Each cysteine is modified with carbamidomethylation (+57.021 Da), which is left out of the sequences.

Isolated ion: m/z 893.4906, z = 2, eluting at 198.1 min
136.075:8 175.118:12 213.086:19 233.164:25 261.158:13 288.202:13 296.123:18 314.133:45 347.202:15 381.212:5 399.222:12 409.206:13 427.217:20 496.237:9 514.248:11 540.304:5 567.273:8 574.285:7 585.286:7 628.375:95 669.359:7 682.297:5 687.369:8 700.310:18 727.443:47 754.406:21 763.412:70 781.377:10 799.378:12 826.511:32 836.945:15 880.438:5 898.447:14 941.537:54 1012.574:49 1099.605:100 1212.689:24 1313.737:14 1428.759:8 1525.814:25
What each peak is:
mz,ion
175.118,y1
347.202,y3
628.375,y6
727.443,y7
826.511,y8
941.537,y9
1012.574,y10
1099.605,y11
1212.689,y12
1313.737,y13
1428.759,y14
1525.814,y15
763.412,y15^2+
836.945,y16^2+
261.158,b2
574.285,b5
687.369,b6
754.406,y15-18^2+
669.359,b6-18
233.164,a2
213.086,PD internal
296.123,PDT-18 internal
314.133,PDT internal
427.217,PDTL internal
514.248,PDTLS internal
585.286,PDTLSA internal
ID: IFPDTLSADVVPALTAR
Match probability: 0.99
Molecular formula: C81H132N20O25 | Mass error: -0.3 ppm | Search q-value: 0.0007 | Precursor neutral mass: 1784.967 Da | Peptide ends: one end was not made by the enzyme | Residues the ladder does not order: P12-L14, T15-A16

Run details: Digestion of the proteins employed trypsin. The mass spectrometer used was Q Exactive, with HCD as the fragmentation method.